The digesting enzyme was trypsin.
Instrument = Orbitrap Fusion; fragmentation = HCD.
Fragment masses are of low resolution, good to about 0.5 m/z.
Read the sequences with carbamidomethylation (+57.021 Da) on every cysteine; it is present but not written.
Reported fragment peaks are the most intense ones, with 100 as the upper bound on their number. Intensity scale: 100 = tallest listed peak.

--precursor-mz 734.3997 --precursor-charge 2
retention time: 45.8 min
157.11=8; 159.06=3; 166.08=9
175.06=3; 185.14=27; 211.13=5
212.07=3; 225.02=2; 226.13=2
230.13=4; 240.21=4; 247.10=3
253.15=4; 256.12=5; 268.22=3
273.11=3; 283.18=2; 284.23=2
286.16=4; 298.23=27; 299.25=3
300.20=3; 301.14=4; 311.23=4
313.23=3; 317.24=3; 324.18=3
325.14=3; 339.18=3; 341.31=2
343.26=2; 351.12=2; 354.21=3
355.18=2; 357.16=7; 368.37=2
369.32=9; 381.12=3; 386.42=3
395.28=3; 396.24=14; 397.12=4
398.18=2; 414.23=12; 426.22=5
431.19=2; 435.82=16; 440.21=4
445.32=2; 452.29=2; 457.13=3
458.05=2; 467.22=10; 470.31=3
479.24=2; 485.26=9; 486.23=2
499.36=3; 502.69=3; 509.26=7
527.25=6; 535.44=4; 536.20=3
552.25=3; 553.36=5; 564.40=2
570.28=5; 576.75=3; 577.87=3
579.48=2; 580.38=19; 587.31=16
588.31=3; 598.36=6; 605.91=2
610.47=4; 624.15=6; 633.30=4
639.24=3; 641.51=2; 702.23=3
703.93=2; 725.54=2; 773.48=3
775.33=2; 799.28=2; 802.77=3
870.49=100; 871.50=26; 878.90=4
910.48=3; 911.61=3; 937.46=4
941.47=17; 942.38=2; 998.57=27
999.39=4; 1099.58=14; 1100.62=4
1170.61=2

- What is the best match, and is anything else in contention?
  - ALLATGAPGEAAQAAR [99%]

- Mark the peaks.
  - 175.06: y1
- 185.14: b2
- 298.23: b3
- 317.24: y3
- 341.31: a4
- 369.32: b4
- 435.82: y9²⁺
- 445.32: y4
- 452.29: b5-H2O
- 470.31: b5
- 509.26: b6-H2O
- 527.25: b6
- 580.38: b7-H2O
- 587.31: y6
- 588.31: y6+i
- 598.36: b7
- 773.48: y8
- 870.49: y9
- 871.50: y9+i
- 941.47: y10
- 942.38: y10+i
- 998.57: y11
- 999.39: y11+i
- 1099.58: y12
- 1100.62: y12+i
- 1170.61: y13

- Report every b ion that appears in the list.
  b2, b3, b4, b5, b6 and b7.

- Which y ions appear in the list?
  y1, y3, y4, y6, y8, y9, y10, y11, y12 and y13.

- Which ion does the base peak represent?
  The annotation at m/z 870.49 is y9, which stands for the last 9 residues (PGEAAQAAR), charge 1+.